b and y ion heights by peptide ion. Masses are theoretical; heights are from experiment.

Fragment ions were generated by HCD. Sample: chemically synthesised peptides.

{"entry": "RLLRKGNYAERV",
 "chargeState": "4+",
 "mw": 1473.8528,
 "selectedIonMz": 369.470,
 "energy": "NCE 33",
 "mzs": [118.086, 270.192, 274.187, 334.538, 362.751, 383.277, 403.230, 419.772, 453.265, 474.267, 501.304, 539.378, 601.344, 637.330],
 "intensities": [6, 28, 23, 6, 20, 9, 100, 74, 5, 96, 7, 3, 3, 8],
 "assignment": ["y1", "b2", "y2", "b8 3+", "b6 2+", "b3", "y3", "b7 2+", "b11 3+", "y4", "b8 2+", "b4", "b10 2+", "y5"]}

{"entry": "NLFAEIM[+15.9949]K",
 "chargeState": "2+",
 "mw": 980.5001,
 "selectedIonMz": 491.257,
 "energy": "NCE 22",
 "mzs": [147.113, 228.134, 294.148, 375.203, 377.694, 407.232, 434.236, 446.240, 536.275, 575.282, 607.312, 754.380, 835.402, 867.464],
 "intensities": [2, 37, 2, 13, 4, 3, 5, 2, 6, 1, 31, 100, 1, 1],
 "assignment": ["y1", "b2", "y2", "b3", "y6 2+", "y3", "y7 2+", "b4", "y4", "b5", "y5", "y6", "b7", "y7"]}

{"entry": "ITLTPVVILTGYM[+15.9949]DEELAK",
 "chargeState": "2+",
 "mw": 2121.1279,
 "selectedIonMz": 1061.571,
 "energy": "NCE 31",
 "mzs": [147.113, 215.139, 218.150, 328.223, 331.234, 429.271, 460.277, 526.324, 589.319, 625.392, 704.346, 724.460, 837.544, 847.440, 851.382, 1014.445, 1071.466, 1172.514, 1285.598, 1398.682, 1497.750, 1596.819, 1693.872],
 "intensities": [10, 100, 14, 15, 12, 57, 17, 7, 21, 11, 15, 18, 11, 13, 13, 17, 73, 73, 66, 53, 23, 4, 38],
 "assignment": ["y1", "b2", "y2", "b3", "y3", "b4", "y4", "b5", "y5", "b6", "y6", "b7", "b8", "y15 2+", "y7", "y8", "y9", "y10", "y11", "y12", "y13", "y14", "y15"]}

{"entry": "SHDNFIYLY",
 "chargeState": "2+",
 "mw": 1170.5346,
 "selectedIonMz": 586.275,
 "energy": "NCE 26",
 "mzs": [182.081, 225.098, 295.165, 301.122, 340.125, 357.664, 439.196, 454.168, 458.229, 495.738, 571.313, 601.237, 714.321, 877.384, 990.468],
 "intensities": [52, 1, 40, 1, 1, 10, 19, 2, 6, 3, 1, 22, 64, 100, 31],
 "assignment": ["y1", "b2", "y2", "b5 2+", "b3", "b6 2+", "b7 2+", "b4", "y3", "b8 2+", "y4", "b5", "b6", "b7", "b8"]}

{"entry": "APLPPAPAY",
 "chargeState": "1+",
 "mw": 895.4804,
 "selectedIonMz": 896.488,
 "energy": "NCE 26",
 "mzs": [169.097, 282.181, 350.171, 379.234, 421.208, 476.287, 518.261, 547.324, 615.314, 644.377, 715.414, 728.398, 825.451],
 "intensities": [1, 1, 4, 8, 1, 2, 3, 23, 100, 1, 3, 4, 1],
 "assignment": ["b2", "b3", "y3", "b4", "y4", "b5", "y5", "b6", "y6", "b7", "b8", "y7", "y8"]}

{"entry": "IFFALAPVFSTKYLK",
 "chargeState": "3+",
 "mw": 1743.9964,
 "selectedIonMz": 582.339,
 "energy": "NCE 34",
 "mzs": [147.113, 260.197, 261.160, 370.221, 408.228, 423.260, 443.755, 479.265, 493.289, 541.816, 551.355, 577.334, 592.349, 633.876, 652.403, 663.386, 669.395, 739.435, 742.929, 816.463, 886.503, 985.572, 1082.625, 1153.662, 1266.746, 1337.783],
 "intensities": [14, 6, 64, 1, 9, 8, 4, 8, 4, 93, 6, 28, 1, 5, 8, 3, 7, 20, 4, 1, 45, 15, 100, 19, 7, 3],
 "assignment": ["y1", "y2", "b2", "y6 2+", "b3", "y3", "y7 2+", "b4", "y8 2+", "y9 2+", "y4", "y10 2+", "b5", "y11 2+", "y5", "b6", "y12 2+", "y6", "y13 2+", "y14 2+", "y7", "y8", "y9", "y10", "y11", "y12"]}